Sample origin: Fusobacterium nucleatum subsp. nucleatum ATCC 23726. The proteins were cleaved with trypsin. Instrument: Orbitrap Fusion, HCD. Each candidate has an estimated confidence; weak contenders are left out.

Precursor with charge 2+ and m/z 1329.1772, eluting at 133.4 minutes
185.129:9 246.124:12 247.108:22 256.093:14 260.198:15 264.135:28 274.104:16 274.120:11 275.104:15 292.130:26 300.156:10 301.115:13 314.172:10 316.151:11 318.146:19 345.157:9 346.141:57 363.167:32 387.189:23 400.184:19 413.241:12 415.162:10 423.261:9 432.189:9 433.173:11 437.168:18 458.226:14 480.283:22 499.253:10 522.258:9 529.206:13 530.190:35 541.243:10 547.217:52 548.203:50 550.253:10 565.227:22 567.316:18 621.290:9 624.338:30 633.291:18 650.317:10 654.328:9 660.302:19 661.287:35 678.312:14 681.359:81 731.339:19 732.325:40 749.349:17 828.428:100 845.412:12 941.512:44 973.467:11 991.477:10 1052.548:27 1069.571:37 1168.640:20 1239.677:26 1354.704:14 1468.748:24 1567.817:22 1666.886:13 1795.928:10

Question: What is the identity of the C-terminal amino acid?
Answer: K, lysine.

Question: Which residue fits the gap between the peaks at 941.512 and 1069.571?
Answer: For a gap of 128.059, the match is glutamine (Q), with residue mass 128.059.

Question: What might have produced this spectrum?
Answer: QYASDIALEVVNDAVQIFGGSGYLK
Estimated probability: 99%
Other candidates: none

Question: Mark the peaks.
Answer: {"185.129": "int IA", "256.093": "int ASD-H2O", "260.198": "y2", "264.135": "a2", "274.104": "int ASD", "274.120": "b2-H2O", "275.104": "b2-NH3", "292.130": "b2", "300.156": "int DIA", "301.115": "int NDA", "314.172": "int ALE", "316.151": "int SDI", "345.157": "b3-H2O", "346.141": "b3-NH3", "363.167": "b3", "387.189": "int ASDI", "400.184": "int VNDA", "413.241": "int DIAL", "423.261": "y3", "432.189": "b4-H2O", "433.173": "b4-NH3", "437.168": "int YASD", "480.283": "y4", "547.217": "b5-H2O", "548.203": "b5-NH3", "565.227": "b5", "567.316": "y5", "624.338": "y6", "650.317": "a6", "660.302": "b6-H2O", "661.287": "b6-NH3", "678.312": "b6", "681.359": "y7", "731.339": "b7-H2O", "732.325": "b7-NH3", "749.349": "b7", "828.428": "y8", "845.412": "b8-NH3", "941.512": "y9", "973.467": "b9-H2O", "991.477": "b9", "1052.548": "y10-NH3", "1069.571": "y10", "1168.640": "y11", "1239.677": "y12", "1354.704": "y13", "1468.748": "y14", "1567.817": "y15", "1666.886": "y16", "1795.928": "y17"}

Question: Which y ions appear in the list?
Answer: y2, y3, y4, y5, y6, y7, y8, y9, y10, y11, y12, y13, y14, y15, y16 and y17.

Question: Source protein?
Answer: Rubredoxin (bcd, D5RDA0), residues 321 to 345.